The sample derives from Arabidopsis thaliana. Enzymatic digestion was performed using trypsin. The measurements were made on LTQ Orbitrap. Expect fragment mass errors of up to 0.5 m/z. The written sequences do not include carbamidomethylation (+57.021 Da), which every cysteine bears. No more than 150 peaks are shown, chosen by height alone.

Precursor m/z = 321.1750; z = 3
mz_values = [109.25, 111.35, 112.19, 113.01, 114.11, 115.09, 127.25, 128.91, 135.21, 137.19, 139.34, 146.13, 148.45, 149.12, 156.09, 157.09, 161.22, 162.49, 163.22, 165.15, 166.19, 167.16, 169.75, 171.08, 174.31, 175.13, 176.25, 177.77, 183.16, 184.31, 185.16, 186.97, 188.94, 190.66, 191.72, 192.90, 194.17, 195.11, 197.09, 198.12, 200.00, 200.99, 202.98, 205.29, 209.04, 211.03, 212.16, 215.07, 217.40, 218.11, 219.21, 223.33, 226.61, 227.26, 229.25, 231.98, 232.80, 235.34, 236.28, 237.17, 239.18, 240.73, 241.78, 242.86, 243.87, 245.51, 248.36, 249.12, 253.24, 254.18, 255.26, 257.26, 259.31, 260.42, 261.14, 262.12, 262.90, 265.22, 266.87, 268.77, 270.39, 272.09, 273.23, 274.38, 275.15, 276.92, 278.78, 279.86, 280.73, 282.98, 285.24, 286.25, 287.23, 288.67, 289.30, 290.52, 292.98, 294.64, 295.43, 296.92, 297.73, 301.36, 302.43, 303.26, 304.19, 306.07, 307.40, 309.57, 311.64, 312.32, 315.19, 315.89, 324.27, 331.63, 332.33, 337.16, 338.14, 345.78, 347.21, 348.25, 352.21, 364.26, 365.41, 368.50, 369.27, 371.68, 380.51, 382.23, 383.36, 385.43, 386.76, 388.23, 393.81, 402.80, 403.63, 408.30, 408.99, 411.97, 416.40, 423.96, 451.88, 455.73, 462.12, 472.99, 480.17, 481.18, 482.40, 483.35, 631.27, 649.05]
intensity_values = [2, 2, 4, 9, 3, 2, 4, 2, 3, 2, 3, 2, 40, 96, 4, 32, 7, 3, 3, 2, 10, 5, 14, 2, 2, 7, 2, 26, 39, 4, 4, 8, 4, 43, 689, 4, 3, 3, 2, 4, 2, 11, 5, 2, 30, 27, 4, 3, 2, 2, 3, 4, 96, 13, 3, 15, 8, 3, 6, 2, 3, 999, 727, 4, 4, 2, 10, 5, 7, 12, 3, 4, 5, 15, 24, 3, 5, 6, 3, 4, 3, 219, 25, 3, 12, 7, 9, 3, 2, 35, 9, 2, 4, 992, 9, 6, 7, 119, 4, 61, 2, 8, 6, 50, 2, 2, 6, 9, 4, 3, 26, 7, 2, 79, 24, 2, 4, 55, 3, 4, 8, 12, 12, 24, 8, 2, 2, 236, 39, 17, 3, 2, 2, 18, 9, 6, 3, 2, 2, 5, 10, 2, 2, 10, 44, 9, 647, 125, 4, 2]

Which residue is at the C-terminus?
Arginine (R)

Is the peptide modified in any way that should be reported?
Yes, the peptide bears phosphorylation on S3.

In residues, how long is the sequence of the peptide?
7 residues in total.

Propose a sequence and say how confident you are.
RRS[+79.9663]PLPR
Confidence in the match: 0.90

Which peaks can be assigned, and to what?
288.67 -> parent-H3PO4³⁺, 191.72 -> b3-H3PO4²⁺, 482.40 -> y4, 382.23 -> b3-H3PO4, 272.09 -> y2, 483.35 -> y4 M+1, 296.92 -> b5-H3PO4²⁺, 480.17 -> b3, 383.36 -> b3-H3PO4 M+1, 481.18 -> b3 M+1

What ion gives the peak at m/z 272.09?
m/z 272.09 = y2; the last 2 residues (PR), charge 1+.

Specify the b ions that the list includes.
b3.

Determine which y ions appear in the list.
y2 and y4.

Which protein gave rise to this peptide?
Serine/arginine-rich splicing factor SR45 (SR45, Q9SEE9), residues 230 to 236; the same sequence is also encoded elsewhere (other genes: 2).